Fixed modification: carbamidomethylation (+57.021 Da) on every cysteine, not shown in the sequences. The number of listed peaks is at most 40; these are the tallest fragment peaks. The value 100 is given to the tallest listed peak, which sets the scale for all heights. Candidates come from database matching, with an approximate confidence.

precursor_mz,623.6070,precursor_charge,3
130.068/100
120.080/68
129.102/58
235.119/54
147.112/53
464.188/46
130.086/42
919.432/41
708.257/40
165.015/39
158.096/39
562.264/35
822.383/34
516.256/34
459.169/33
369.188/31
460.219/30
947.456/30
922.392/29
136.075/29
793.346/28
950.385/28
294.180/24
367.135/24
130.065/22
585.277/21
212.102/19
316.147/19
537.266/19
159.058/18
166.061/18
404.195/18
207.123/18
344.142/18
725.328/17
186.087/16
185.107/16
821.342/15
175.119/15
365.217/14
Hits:
1. [+26.0157]-MWDPHNDPNAQGDAFK - 0.40
Observed mass: 1867.799 Da
Matched peaks: 147.11 is y1 | 294.18 is y2 | 365.22 is y3 | 537.27 is y5 | 947.46 is y9 | 344.14 is b2 | 459.17 is b3 | 129.10 is y1-H2O | 130.09 is y1-NH3 | 130.07 is a1 | 316.15 is a2 | 367.14 is internal HND | 464.19 is internal DPHN | 120.08 is Imm-F

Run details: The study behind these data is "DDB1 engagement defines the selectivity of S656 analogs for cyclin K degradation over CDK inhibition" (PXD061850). Taxon: Homo sapiens. Recorded for this sample: strain: OCI-AML5; material: cells. Digestion: trypsin. Acquired on Q Exactive HF with HCD.